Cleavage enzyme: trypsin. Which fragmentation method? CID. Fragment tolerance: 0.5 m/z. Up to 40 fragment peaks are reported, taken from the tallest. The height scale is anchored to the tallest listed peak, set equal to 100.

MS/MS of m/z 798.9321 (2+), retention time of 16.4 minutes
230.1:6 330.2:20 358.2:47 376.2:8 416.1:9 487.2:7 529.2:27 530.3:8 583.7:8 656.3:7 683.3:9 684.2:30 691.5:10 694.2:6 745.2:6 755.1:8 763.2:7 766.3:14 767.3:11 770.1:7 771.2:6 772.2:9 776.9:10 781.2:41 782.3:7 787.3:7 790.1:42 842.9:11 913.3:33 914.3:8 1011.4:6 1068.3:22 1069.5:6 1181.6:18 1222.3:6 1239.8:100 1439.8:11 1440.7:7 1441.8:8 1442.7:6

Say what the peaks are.
a1 at 330.2, b1 at 358.2, y4 at 416.1, y5 at 529.2, y5 isotope at 530.3, a4 at 656.3, b4 at 684.2, y7 at 745.2, b5-H2O at 763.2, b5 at 781.2, b5 isotope at 782.3, prec-H2O 2+ at 790.1, y9 at 913.3, y9 isotope at 914.3, b8 at 1068.3, b8 isotope at 1069.5, b9 at 1181.6, y12-NH3 at 1222.3, y12 at 1239.8

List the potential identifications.
[TMT6plex]-QPTQPASELPSGR (confidence 99%)